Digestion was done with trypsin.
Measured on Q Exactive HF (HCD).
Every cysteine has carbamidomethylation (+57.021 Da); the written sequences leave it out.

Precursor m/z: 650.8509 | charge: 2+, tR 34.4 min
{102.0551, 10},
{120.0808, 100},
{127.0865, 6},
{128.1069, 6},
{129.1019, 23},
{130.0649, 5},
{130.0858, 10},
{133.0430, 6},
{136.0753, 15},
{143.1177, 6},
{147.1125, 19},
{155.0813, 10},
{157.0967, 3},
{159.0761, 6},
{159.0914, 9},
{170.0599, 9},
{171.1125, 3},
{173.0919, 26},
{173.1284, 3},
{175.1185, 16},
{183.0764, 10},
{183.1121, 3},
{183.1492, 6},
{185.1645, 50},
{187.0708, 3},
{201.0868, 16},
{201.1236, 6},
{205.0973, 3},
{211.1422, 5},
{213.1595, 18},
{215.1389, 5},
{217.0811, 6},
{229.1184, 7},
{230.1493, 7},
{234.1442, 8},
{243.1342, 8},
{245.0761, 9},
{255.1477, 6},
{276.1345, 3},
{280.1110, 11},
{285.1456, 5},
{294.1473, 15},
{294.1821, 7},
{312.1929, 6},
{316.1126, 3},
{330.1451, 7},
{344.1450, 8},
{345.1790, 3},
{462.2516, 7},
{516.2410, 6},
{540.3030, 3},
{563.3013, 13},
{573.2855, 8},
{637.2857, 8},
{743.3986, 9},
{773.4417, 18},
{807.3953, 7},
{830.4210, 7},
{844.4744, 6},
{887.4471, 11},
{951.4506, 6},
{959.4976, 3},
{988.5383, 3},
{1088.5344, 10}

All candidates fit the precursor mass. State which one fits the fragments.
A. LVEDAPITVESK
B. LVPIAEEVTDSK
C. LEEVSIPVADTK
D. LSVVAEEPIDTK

A, LVEDAPITVESK. Matched b and y fragment ions: 9 for A, 4 for B, 2 for C and 2 for D.

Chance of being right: 99%
Fragment assignments: 147.1125 [y1], 234.1442 [y2], 462.2516 [y4], 563.3013 [y5], 773.4417 [y7], 844.4744 [y8], 959.4976 [y9], 1088.5344 [y10], 213.1595 [b2], 129.1019 [y1-H2O], 130.0858 [y1-NH3], 345.1790 [y3-H2O], 185.1645 [a2], 294.1821 [internal-PIT-H2O], 312.1929 [internal-PIT], 316.1126 [internal-EDA], 344.1450 [internal-VED], 540.3030 [internal-PITVE], 102.0551 [imm. E]